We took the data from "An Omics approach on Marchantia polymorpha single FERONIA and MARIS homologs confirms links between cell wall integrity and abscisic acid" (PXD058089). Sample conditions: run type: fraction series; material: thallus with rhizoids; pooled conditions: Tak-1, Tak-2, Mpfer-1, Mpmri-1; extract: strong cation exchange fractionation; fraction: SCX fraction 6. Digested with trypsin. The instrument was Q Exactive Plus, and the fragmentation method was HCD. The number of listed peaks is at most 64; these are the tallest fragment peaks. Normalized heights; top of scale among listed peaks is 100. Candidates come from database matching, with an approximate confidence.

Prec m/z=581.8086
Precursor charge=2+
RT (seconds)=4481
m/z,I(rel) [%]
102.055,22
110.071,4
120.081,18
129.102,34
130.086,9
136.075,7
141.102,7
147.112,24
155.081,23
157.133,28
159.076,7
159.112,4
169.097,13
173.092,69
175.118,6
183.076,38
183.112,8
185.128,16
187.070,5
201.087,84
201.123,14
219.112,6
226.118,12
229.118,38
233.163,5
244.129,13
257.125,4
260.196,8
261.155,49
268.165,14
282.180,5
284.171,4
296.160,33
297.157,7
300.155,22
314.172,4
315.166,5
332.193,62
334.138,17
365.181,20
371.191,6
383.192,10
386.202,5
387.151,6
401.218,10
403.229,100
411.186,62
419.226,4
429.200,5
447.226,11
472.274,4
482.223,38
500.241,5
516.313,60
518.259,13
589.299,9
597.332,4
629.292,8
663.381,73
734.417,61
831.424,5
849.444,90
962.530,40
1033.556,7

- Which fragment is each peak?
  - 147.112: y1 +K
- 261.155: y2 +N
- 332.193: y3 +A
- 403.229: y4 +A
- 516.313: y5 +I
- 663.381: y6 +F
- 734.417: y7 +A
- 849.444: y8 +D
- 962.530: y9 +L
- 201.087: b2 +EA
- 314.172: b3 +L
- 429.200: b4 +D
- 831.424: b8
- 129.102: y1-H2O
- 130.086: y1-NH3
- 244.129: y2-NH3
- 315.166: y3-NH3
- 386.202: y4-NH3
- 183.076: b2-H2O
- 296.160: b3-H2O
- 411.186: b4-H2O
- 482.223: b5-H2O
- 629.292: b6-H2O
- 102.055: a1
- 173.092: a2
- 157.133: internal-AL-CO
- 159.076: internal-DA-CO
- 185.128: internal-AL
- 187.070: internal-DA
- 201.123: internal-LD-CO
- 219.112: internal-AF
- 229.118: internal-LD
- 257.125: internal-AAN
- 300.155: internal-ALD
- 334.138: internal-DAF
- 371.191: internal-ALDA
- 447.226: internal-LDAF
- 120.081: immonium F

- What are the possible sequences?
  EALDAFIAANK (confidence 0.99)

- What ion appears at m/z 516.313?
  m/z 516.313 = y5; the last 5 residues (IAANK), charge 1+.

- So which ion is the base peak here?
  That's y4 at m/z 403.229, in other words the last 4 residues (AANK), charge 1+.